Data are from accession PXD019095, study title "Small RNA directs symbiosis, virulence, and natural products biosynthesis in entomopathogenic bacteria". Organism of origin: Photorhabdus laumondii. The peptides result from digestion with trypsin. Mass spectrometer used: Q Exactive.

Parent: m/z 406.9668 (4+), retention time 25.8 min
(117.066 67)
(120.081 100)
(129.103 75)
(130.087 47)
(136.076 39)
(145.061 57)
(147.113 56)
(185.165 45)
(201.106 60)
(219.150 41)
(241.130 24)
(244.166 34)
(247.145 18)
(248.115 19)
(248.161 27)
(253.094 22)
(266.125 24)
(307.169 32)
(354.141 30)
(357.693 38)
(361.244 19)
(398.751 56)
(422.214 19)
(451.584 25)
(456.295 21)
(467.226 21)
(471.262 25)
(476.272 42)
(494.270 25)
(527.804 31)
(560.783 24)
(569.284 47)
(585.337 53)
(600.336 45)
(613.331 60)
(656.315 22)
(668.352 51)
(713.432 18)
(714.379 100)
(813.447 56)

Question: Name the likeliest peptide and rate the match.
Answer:
* GSGAHGVFVVTHDITK (prob. 0.99)

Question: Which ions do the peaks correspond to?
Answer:
a2 117.066
imm(F) 120.081
y1-H2O 129.103
y1-NH3 130.087
b2 145.061
y1 147.113
internal-VF-CO 219.150
internal-VF 247.145
y2 248.161
internal-HD 253.094
internal-GAH 266.125
y5++ 307.169
internal-THD 354.141
y6++ 357.693
y3 361.244
y12+++ 451.584
internal-THDI 467.226
y4 476.272
y14+++ 494.270
y5 613.331
y12-NH3++ 668.352
y6 714.379
y7 813.447

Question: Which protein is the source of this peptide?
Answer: Catalase (GPY51_13850, A0A6L9JQA5), residues 57 to 72.

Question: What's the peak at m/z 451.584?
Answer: The signal at m/z 451.584 is annotated y12+++: the last 12 residues (HGVFVVTHDITK), charge 3+.